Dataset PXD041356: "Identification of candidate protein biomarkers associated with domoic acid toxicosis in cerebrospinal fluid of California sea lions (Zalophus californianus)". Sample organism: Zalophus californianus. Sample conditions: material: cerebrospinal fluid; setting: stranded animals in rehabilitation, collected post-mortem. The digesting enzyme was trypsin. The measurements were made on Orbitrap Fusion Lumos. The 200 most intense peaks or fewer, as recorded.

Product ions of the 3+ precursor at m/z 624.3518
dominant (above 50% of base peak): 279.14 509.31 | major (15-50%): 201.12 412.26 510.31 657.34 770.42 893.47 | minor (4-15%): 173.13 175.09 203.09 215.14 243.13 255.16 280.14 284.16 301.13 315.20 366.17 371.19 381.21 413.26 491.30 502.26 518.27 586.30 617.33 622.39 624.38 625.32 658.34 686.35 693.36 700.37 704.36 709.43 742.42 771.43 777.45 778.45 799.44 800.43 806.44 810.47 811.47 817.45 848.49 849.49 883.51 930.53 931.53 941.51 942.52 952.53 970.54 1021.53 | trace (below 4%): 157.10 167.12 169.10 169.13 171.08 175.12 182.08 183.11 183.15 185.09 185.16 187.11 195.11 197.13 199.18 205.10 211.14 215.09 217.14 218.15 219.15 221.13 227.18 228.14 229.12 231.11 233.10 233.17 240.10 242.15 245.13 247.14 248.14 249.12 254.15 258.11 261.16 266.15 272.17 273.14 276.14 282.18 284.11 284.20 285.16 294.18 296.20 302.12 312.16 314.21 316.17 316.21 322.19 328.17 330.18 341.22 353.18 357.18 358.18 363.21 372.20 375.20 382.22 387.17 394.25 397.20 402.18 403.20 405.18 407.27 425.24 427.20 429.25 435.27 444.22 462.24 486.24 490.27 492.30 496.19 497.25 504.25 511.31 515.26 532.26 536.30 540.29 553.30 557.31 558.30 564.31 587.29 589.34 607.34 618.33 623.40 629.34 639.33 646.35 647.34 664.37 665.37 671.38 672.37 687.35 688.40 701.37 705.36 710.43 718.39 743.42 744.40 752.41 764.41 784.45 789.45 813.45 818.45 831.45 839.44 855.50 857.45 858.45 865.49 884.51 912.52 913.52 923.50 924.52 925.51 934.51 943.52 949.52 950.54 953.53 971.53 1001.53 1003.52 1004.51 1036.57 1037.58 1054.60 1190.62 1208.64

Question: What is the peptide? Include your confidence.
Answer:
1) LEQFVSILMTSIPPPAK (0.99)

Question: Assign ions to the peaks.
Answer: y2 at 218.15; y3 at 315.20; y4 at 412.26; y5 at 509.31; y5++ at 255.16; y6 at 622.39; y7 at 709.43; y8 at 810.47; y9 at 941.51; y10 at 1054.60; b2 at 243.13; b3 at 371.19; b4 at 518.27; b5 at 617.33; b6 at 704.36; b7 at 817.45; b8 at 930.53; y2-NH3 at 201.12; y4-H2O at 394.25; y9-H2O at 923.50; y14-NH3++ at 742.42; y15-NH3++ at 806.44; b3-H2O at 353.18; b6-H2O at 686.35; b7-H2O at 799.44; b8-H2O at 912.52; a2 at 215.14; a4 at 490.27; a5 at 589.34; a7 at 789.45; PP-CO internal at 167.12; PA internal at 169.10; IP-CO internal at 183.15; VS internal at 187.11; PP internal at 195.11; IL-CO internal at 199.18; MT-CO internal at 205.10; IP internal at 211.14; MT-H2O internal at 215.09; LM-CO internal at 217.14; FV-CO internal at 219.15; IL internal at 227.18; MT internal at 233.10; EQ-H2O internal at 240.10; LM internal at 245.13; FV internal at 247.14; QF-CO internal at 248.14; EQ internal at 258.11; PPA internal at 266.15; QF internal at 276.14; SIL-H2O internal at 296.20; SIL internal at 314.21; PPPA internal at 363.21; QFV internal at 375.20; EQF-H2O internal at 387.17; EQF internal at 405.18; QFVS internal at 462.24; EQFV internal at 504.25; y3 isotope at 316.21; b3 isotope at 372.20; y4 isotope at 413.26; y5 isotope at 510.31; b5 isotope at 618.33; y6 isotope at 623.40; b6-H2O isotope at 687.35; y7 isotope at 710.43; b7-H2O isotope at 800.43; y8 isotope at 811.47; b7 isotope at 818.45; b8-H2O isotope at 913.52; b8 isotope at 931.53; y9 isotope at 942.52; y9 2nd isotope at 943.52

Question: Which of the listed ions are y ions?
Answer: y2, y3, y4, y5, y6, y7, y8, y9 and y10.